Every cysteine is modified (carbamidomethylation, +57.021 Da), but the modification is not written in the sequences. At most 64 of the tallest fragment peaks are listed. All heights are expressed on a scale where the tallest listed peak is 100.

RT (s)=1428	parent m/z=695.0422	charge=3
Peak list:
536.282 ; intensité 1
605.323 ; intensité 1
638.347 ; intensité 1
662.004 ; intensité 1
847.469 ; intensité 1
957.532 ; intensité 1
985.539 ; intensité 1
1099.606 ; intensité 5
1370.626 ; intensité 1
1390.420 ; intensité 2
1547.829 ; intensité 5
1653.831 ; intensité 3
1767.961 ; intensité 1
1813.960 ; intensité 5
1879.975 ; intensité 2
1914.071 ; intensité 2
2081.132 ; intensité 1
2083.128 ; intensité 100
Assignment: VAVHEPTLHPNSEELIIGK
Confidence: 90%
Intensity explained: 92%
Cleavages seen: 7 of 18
Source protein: GTP binding protein (AM587_10006768, W2KS89)
Taxon: Phytophthora nicotianae
What each peak is:
2083.128 → precursor
1813.960 → y16
1099.606 → y10
1547.829 → y14
1653.831 → b15
1879.975 → b17
605.323 → y16^3
985.539 → y9-NH3
847.469 → b8
638.347 → y17^3
536.282 → b5

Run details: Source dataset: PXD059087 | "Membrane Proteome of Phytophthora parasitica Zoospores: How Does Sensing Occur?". Organism: Phytophthora nicotianae. Conditions of this sample: material: zoospore flagella membrane fraction; time: zoospore stage; medium: V8 liquid medium, then 2% water agar for 7 days, zoospores released in water; extract: membrane-enriched (Mem-PER), SDS-PAGE gel band in-gel tryptic digest. Protein cleavage by trypsin. Instrument = timsTOF Pro.